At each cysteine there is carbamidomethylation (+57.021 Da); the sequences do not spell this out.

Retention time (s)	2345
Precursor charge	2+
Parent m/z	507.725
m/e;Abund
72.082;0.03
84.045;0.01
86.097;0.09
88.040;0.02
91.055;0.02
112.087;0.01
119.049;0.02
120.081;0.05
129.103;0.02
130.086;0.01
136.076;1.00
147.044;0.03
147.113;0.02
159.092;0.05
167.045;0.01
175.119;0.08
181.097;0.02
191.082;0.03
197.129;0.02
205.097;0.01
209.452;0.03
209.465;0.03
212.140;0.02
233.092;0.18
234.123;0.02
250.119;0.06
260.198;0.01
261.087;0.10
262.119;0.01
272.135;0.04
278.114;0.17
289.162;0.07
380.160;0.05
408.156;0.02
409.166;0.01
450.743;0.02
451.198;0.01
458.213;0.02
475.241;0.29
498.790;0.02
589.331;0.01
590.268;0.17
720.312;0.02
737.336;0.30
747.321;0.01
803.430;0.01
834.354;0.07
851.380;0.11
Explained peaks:
175.119 → y1
289.162 → y2
475.241 → y3
590.268 → y4
737.336 → y5
851.380 → y6
278.114 → b2
272.135 → y2-NH3
458.213 → y3-NH3
720.312 → y5-NH3
834.354 → y6-NH3
261.087 → b2-NH3
408.156 → b3-NH3
250.119 → a2
234.123 → int NF-CO
262.119 → int NF
88.040 → immonium D
112.087 → immonium R-NH3
120.081 → immonium F
136.076 → immonium Y
159.092 → immonium W
Sequence: YNFDWNR
P(correct): 0.99
Lower-ranked matches: nothing close
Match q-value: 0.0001
Protein match: Phosphomethylpyrimidine synthase (thiC, Q55894)
Measured neutral mass: 1013.435 Da
Residues whose order the peaks leave open: none

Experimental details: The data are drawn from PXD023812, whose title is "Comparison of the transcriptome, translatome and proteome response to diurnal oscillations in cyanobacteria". The sample was sourced from Synechocystis sp. PCC 6803 substr. GT-I. Sample conditions: strain: PCC 6803 substrain GT-I; material: cells; medium: BG-11; setting: turbidostat photobioreactor, artificial day-night light regime, 7% CO2. Proteins were digested with trypsin. For these measurements the instrument was Q Exactive HF and fragmentation was done by HCD.